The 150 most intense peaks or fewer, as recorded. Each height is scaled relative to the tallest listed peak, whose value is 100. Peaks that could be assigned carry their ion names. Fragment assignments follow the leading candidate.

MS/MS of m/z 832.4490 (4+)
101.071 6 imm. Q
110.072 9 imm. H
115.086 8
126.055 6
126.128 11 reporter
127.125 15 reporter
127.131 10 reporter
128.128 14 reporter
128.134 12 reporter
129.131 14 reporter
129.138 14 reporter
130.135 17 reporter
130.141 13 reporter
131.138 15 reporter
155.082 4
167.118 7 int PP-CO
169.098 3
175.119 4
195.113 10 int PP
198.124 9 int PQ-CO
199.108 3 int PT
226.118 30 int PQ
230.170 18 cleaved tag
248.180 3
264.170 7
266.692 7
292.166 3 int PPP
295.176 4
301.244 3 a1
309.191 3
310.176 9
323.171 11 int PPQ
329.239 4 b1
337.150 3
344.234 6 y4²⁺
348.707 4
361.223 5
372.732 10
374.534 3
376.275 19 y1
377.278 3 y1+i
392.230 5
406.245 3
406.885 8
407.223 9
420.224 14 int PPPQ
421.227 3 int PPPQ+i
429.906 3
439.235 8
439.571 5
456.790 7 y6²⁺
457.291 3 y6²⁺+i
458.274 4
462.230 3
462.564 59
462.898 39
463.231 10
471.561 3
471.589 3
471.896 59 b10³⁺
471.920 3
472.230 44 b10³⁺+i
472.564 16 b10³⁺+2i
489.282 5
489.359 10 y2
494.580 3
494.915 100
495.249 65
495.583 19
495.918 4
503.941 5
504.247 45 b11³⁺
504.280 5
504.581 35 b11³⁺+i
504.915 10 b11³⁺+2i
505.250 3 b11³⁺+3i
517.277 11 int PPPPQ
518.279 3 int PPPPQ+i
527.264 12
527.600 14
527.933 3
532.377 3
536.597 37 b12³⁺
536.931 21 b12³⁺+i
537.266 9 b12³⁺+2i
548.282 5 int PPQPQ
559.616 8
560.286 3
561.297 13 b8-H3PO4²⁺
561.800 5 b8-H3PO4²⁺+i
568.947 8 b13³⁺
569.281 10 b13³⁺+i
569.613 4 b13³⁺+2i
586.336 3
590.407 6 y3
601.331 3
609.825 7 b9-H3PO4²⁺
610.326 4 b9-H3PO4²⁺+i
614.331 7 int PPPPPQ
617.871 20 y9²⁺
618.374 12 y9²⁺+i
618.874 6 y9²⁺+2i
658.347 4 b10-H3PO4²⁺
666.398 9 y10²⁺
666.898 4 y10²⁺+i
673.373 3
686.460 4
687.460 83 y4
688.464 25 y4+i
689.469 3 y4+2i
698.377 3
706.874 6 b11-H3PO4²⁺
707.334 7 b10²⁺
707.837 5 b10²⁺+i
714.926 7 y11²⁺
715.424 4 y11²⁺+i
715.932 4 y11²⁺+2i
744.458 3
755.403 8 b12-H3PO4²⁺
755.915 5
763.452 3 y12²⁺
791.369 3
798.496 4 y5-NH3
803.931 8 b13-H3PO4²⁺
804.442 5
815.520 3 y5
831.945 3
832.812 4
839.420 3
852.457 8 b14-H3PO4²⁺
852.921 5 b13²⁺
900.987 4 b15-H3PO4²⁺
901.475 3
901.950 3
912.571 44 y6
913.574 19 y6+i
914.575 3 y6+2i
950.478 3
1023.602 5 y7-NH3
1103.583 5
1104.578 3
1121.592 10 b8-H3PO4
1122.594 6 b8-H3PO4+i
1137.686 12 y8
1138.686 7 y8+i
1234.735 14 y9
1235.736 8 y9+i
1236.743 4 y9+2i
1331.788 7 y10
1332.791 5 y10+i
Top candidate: (tmt)-VLSHDRDS(ph)PPPPPPPPPPPQPQPTLK(tmt)
Match confidence: 0.75
Alternative assignments: (tmt)-VLS(ph)HDRDSPPPPPPPPPPPQPQPTLK(tmt) 0.20

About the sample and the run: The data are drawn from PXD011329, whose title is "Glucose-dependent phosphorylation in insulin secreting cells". Sample from Rattus norvegicus. Experimental condition: strain: INS-1E; material: cell lysate; medium: Krebs-Ringer bicarbonate HEPES buffer; extract: TiO2 phosphopeptide-enriched; multiplexed conditions: high glucose 16.7 mM and low glucose 2.5 mM at 5, 30 and 60 min. For digestion, trypsin was used. The spectra were recorded on LTQ Orbitrap Elite.